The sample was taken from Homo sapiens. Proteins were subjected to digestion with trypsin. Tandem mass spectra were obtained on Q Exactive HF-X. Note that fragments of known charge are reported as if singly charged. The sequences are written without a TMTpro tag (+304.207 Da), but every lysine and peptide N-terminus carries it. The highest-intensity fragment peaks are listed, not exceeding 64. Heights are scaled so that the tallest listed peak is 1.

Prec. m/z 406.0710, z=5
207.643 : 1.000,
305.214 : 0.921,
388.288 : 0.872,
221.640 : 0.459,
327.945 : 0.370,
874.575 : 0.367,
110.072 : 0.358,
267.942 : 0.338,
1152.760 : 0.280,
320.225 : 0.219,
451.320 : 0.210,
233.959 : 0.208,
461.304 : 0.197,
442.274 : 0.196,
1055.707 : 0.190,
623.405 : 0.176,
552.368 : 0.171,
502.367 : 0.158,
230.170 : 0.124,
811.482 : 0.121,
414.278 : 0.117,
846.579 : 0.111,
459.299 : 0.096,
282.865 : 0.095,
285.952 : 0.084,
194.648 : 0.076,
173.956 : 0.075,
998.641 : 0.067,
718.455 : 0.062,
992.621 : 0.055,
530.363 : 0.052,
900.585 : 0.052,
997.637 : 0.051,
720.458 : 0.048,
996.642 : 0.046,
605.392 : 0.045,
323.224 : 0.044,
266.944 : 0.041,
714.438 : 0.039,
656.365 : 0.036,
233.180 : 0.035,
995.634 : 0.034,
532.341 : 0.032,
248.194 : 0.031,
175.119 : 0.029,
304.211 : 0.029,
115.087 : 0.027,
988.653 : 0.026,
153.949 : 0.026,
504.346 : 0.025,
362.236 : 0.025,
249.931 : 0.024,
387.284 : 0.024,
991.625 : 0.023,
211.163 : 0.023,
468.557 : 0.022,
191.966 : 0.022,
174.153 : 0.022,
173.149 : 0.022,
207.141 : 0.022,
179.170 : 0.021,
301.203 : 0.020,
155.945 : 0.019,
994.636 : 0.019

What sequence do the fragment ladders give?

The precursor sits at m/z 406.0710 with charge 5+, so the neutral mass is 2025.319 Da.

Beginning at water plus a proton (19.018), read the y ions from the C-terminus:
y1 451.320: +432.302 = K(+304.21)
y2 552.368: +101.048 = T
y3 623.405: +71.037 = A
y4 1055.707: +432.302 = K(+304.21)
y5 1152.760: +97.053 = P
From the end of the y ladder to the whole peptide (MH+): 873.57 = a gap, perhaps H + K(+304.21), after taking off the terminal +304.21

b series, N-terminal residue first, counted from a proton (1.007):
b1 442.274: +441.267 = H with the terminal +304.21
b2 874.575: +432.301 = K(+304.21)

Matched to HKPKATK, 2025.321 Da calc.

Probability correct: 0.99
Peaks accounted for: Imm-H (110.07); b1++ (221.64); intact tag (305.21); a1+ (414.28); b1+ (442.27); y1+ (451.32); y2+ (552.37); y3-H2O+ (605.39); y3+ (623.41); a2+ (846.58); b2+ (874.58); y4+ (1055.71); y5+ (1152.76)